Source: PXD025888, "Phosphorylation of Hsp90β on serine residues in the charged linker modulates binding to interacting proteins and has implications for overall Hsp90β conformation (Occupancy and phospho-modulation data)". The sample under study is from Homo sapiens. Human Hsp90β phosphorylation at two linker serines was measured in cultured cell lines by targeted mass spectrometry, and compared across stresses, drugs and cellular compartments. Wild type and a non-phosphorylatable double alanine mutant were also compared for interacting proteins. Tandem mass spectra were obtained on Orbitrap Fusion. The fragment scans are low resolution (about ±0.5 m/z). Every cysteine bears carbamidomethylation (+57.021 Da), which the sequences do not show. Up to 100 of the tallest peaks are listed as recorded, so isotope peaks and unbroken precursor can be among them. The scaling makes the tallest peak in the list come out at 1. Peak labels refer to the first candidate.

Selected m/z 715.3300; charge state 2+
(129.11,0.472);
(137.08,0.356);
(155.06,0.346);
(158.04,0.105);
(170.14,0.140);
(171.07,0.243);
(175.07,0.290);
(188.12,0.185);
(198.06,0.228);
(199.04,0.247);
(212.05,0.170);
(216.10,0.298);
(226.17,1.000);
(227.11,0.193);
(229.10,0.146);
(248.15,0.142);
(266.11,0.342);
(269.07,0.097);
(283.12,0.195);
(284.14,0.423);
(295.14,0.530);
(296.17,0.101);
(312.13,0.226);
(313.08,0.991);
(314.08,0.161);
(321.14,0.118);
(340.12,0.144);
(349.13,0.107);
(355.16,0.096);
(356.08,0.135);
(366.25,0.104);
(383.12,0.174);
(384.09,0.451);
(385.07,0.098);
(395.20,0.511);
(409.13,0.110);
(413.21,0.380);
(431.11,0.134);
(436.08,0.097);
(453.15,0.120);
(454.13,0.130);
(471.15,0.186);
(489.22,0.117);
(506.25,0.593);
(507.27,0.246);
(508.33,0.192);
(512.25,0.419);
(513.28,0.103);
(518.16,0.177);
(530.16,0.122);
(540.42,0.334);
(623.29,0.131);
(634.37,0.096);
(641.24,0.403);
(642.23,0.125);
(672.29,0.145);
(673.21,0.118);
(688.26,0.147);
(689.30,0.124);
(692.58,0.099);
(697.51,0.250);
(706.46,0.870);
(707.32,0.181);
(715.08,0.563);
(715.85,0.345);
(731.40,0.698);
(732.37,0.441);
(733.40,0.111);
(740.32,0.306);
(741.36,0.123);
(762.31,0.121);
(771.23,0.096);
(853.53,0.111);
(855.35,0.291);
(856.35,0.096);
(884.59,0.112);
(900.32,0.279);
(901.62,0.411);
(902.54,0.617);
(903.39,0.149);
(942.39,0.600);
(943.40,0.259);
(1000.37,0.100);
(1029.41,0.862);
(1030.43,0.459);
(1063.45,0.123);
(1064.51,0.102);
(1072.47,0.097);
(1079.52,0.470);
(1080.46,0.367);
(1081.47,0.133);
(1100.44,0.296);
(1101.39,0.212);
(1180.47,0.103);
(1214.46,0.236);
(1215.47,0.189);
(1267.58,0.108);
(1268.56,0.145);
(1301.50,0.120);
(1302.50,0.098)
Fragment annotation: 137.08 y1-H2O; 155.06 y1; 188.12 a2; 198.06 b2-H2O; 199.04 b2-NH3; 216.10 b2; 284.14 y2; 312.13 b3-H2O; 313.08 b3-NH3; 383.12 b4-H2O; 384.09 b4-NH3; 385.07 b4-NH3 iso1; 413.21 y3; 471.15 b5-NH3; 512.25 y4; 513.28 y4 iso1; 623.29 y5-H2O; 641.24 y5; 642.23 y5 iso1; 672.29 b7-H2O; 706.46 precursor-H2O^2; 740.32 y6; 741.36 y6 iso1; 771.23 b8-H2O; 855.35 y7; 856.35 y7 iso1; 900.32 b9-H2O; 942.39 y8; 943.40 y8 iso1; 1000.37 b10-NH3; 1029.41 y9; 1030.43 y9 iso1; 1100.44 y10; 1101.39 y10 iso1; 1214.46 y11; 1215.47 y11 iso1; 1301.50 y12; 1302.50 y12 iso1
Peptide candidates:
1. QSNASSDVEVEEK(+8.01) (confidence 99%)
Mods: a heavy SILAC label on K13; Molecular formula: C50[13C]6H92N14[15N]2O27; Theoretical neutral mass: 1428.6460 Da; Precursor error: -0.4 ppm; Cleavages seen: 12 of 12; Measured neutral mass: 1428.645 Da